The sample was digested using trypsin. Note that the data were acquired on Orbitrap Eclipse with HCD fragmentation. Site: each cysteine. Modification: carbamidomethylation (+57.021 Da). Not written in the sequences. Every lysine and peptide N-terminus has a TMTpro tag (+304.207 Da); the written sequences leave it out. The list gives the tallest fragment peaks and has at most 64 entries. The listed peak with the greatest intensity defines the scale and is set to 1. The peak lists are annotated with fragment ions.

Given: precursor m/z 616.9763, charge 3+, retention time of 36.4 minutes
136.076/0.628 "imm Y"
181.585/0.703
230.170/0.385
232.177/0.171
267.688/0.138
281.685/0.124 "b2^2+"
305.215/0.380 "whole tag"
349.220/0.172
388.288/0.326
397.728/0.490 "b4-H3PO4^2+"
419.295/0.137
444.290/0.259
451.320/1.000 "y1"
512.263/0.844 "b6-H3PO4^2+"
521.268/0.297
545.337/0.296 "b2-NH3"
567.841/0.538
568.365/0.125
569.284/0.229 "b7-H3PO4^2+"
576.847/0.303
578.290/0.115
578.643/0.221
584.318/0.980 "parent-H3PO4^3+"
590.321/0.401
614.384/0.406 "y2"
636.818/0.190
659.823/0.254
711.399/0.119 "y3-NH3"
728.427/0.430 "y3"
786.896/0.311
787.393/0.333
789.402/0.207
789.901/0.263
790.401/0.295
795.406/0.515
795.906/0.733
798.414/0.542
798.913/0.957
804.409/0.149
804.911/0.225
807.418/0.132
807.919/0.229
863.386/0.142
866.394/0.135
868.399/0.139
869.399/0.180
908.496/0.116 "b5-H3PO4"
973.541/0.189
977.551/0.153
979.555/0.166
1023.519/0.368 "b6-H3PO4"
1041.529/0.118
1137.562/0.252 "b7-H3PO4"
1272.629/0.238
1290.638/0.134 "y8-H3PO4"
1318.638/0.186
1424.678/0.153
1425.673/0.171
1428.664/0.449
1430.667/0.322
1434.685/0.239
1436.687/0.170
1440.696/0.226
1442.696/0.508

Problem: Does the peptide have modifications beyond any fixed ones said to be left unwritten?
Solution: Yes, as follows: phosphorylation on S4.

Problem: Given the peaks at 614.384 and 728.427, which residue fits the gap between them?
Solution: Delta = 114.043; match: asparagine (N) (residue mass 114.043).

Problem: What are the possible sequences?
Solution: RTYS[+79.9663]NDNYK - 0.99

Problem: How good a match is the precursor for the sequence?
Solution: m/z calculated: 616.9761. Resulting error: +0.3 ppm.

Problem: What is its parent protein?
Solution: Uncharacterized protein (PF3D7_0717600, A0A143ZVJ7), residues 61 to 69.

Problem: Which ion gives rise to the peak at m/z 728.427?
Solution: m/z 728.427 is labelled y3, which refers to the last 3 residues (NYK), charge 1+.

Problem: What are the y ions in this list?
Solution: y1, y2 and y3.